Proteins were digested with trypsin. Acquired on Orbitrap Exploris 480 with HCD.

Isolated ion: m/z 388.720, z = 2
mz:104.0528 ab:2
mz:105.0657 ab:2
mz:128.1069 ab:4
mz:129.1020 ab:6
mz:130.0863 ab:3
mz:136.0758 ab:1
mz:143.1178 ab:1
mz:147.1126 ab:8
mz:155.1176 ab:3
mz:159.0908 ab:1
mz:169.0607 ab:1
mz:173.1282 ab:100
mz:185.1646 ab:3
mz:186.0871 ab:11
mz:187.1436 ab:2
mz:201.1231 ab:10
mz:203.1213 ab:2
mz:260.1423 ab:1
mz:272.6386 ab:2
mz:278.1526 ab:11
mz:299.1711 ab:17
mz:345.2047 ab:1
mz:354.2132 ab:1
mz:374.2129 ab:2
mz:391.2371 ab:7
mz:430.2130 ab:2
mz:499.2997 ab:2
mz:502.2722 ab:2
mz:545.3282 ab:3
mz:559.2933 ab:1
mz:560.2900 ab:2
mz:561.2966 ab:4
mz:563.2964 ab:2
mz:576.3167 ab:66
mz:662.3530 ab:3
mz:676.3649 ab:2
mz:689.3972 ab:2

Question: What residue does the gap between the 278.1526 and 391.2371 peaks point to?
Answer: The gap comes to 113.0845. The residue that fits is leucine or isoleucine (L/I), residue mass 113.0841.

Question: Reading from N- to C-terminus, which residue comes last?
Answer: It is lysine (K).

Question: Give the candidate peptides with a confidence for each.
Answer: SIGQLMK, 99%

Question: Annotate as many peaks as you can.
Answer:
- y1, 147.1126
- y2, 278.1526
- y3, 391.2371
- y5, 576.3167
- y6, 689.3972
- y6^2+, 345.2047
- b2, 201.1231
- y1-H2O, 129.1020
- y1-NH3, 130.0863
- y2-H2O, 260.1423
- y3-NH3, 374.2129
- y4-NH3, 502.2722
- y5-NH3, 559.2933
- a2, 173.1282
- int. GQ, 186.0871
- int. IGQ, 299.1711
- int. GQLM, 430.2130
- M immonium, 104.0528

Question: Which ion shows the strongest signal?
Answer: The ion at m/z 173.1282 is a2, corresponding to the first 2 residues (SI), charge 1+, minus CO.